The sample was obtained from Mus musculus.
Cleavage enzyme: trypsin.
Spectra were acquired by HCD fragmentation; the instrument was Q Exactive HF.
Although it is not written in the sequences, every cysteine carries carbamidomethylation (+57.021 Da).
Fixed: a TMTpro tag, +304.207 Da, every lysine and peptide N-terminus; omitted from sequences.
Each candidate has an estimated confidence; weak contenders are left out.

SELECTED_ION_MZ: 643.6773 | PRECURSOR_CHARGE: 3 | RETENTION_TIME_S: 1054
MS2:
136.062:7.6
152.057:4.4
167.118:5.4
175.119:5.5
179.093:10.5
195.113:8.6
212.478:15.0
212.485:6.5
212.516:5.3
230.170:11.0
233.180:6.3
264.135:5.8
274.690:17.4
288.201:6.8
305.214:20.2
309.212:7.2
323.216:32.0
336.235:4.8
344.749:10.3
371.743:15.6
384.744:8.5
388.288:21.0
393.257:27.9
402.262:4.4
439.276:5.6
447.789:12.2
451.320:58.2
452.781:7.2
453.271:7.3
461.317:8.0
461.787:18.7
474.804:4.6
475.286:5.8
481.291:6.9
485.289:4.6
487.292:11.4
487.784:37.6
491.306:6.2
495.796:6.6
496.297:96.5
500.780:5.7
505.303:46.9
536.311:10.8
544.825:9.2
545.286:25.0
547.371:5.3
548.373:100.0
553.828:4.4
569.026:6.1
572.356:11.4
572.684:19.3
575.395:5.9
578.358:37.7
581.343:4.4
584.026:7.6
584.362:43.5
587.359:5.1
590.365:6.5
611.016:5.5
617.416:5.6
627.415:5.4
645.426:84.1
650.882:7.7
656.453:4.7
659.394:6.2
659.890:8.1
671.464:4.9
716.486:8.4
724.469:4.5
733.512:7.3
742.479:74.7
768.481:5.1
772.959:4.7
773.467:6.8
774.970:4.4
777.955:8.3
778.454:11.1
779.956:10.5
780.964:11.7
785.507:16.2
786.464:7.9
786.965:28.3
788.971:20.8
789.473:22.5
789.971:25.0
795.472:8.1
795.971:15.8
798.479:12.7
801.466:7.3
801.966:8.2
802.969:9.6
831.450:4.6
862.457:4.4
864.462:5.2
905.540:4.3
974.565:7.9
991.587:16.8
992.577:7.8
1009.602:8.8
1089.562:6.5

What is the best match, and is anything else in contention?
{"RRVS(ph)HS(ph)PPPK": "secure, 99%"}

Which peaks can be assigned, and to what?
274.690,y_2++
305.214,whole tag
309.212,b_2++
323.216,y_3++
371.743,y_4++
393.257,b_4-H3PO4++
451.320,y_1
461.317,b_1
461.787,b_5-H3PO4++
545.286,b_6-H3PO4++
548.373,y_2
611.016,precursor-H3PO4+++
617.416,b_2
627.415,y_3-H2O
645.426,y_3
716.486,b_3
724.469,y_4-H2O
742.479,y_4
785.507,b_4-H3PO4
1089.562,b_6-H3PO4